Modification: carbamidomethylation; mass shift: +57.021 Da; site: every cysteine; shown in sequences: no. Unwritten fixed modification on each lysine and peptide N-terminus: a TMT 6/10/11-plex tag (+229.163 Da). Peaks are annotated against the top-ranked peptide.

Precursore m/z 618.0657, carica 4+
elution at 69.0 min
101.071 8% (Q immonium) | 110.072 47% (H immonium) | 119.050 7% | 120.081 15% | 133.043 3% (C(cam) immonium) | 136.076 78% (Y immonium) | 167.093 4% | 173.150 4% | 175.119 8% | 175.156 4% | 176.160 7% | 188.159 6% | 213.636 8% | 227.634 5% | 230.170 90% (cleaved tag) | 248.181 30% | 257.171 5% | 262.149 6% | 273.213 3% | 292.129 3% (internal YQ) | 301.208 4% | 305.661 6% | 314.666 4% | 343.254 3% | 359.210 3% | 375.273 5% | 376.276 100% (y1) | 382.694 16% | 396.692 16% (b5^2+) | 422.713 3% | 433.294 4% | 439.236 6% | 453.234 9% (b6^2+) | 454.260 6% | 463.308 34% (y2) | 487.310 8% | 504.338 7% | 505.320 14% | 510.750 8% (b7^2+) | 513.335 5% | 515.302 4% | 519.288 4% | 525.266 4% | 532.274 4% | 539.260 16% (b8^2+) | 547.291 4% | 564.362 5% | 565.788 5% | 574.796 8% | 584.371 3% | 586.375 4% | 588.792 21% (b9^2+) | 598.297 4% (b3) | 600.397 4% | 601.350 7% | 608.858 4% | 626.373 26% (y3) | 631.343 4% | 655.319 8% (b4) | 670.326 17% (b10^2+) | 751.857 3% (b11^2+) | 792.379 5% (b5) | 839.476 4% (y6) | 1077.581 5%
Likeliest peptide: CHAGHLN(deam)GVYYQGGVYSK
Confidence: almost certain, 98%
Mods: deamidation on N7 | Error: +1.0 ppm | Bonds covered: 13 of 17 | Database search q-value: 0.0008 | Protein match: Fibrinogen gamma chain (FGG, A0A8P0TNR1) | Location: 365-382 | Measured neutral mass: 2468.234 Da | Stretches of unproven order: C1-A3, G13-V15

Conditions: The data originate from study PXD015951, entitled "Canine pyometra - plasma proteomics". In terms of species, the sample is from Canis lupus familiaris. Sample details: material: blood plasma. Protein digestion was performed with trypsin. Instrument used: Q Exactive Plus.